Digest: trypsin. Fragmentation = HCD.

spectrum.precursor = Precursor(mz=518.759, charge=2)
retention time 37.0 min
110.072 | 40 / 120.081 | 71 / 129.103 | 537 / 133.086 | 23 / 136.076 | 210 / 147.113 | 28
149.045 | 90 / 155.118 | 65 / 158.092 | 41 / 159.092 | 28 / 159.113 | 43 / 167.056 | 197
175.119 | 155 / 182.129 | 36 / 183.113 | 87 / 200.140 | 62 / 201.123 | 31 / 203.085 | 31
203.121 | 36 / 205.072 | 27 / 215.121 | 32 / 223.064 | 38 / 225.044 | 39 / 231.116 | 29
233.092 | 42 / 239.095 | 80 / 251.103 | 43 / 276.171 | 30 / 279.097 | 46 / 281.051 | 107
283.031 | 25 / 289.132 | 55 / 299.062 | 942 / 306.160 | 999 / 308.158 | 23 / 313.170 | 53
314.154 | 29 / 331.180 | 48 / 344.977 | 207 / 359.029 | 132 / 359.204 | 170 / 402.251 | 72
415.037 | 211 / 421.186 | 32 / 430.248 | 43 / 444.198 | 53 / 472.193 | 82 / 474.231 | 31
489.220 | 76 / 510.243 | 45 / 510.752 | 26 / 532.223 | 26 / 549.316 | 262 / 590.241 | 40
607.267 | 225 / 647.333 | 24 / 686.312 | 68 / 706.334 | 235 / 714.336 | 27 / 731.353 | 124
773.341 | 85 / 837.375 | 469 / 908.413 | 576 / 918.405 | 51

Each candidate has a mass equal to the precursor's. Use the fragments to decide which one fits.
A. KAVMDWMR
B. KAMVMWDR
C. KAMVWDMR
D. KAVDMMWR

(C)
Matched ions (b and y): 8 for A, 8 for B, 11 for C and 4 for D.

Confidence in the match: confident, 99%
Annotated peaks: y2 at 306.16, y7 at 908.41, y6 at 837.38, y5 at 706.33, y4 at 607.27, y1 at 175.12, b6 at 731.35, b2-17 at 183.11, a4 at 402.25, b2 at 200.14, y2-17 at 289.13, b3-18 at 313.17, b3 at 331.18, precursor-17(2+) at 510.24, b4 at 430.25, y1-17 at 158.09, y4-17 at 590.24, int(MV-28) at 203.12, b2-18 at 182.13, y3 at 421.19, int(AM) at 203.09, b3-17 at 314.15, int(MV) at 231.12, immonium W at 159.09, b6-17 at 714.34, int(MVWD) at 532.22